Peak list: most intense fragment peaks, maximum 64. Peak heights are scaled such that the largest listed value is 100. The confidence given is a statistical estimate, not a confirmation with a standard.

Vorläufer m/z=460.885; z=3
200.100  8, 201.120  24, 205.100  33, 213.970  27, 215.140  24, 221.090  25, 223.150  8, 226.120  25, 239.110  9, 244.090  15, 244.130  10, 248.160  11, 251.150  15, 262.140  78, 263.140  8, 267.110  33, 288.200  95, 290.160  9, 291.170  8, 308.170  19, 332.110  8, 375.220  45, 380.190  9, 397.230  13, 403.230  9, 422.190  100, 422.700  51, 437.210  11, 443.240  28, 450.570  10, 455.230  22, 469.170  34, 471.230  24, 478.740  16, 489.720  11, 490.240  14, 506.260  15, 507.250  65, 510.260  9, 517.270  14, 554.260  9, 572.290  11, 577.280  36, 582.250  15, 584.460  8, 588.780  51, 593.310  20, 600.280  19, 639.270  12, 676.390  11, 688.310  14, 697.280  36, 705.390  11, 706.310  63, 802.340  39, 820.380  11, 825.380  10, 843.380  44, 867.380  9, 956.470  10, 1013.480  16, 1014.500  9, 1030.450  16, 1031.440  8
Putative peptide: GFYGLHESDLDK
Chance of being right: 99%
Modifications: none
Elemental formula: C62H89N15O21
Bond coverage: 7 of 11
Protein's organism: Rattus norvegicus
Residues whose order the peaks leave open: G1-F2, H6-E7, S8-D9, D11-K12
Explained peaks:
y2 +DK	262.14
y3 +L	375.22
y5 +SD	577.28
y7 +HE	843.38
y7++	422.19
y8 +L	956.47
y8++	478.74
y9 +G	1013.48
y9++	507.25
y10++ +Y	588.78
b2 +GF	205.10
y2-H2O	244.13
y6-H2O	688.31
y7-H2O	825.38
int GLH	308.17
int ESD	332.11
int LHE	380.19
int HESD	469.17

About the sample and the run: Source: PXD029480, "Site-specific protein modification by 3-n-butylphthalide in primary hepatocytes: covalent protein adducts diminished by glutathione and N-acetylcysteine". The sample is from Rattus norvegicus. Proteolysis was carried out with trypsin. Which instrument? Q Exactive HF-X.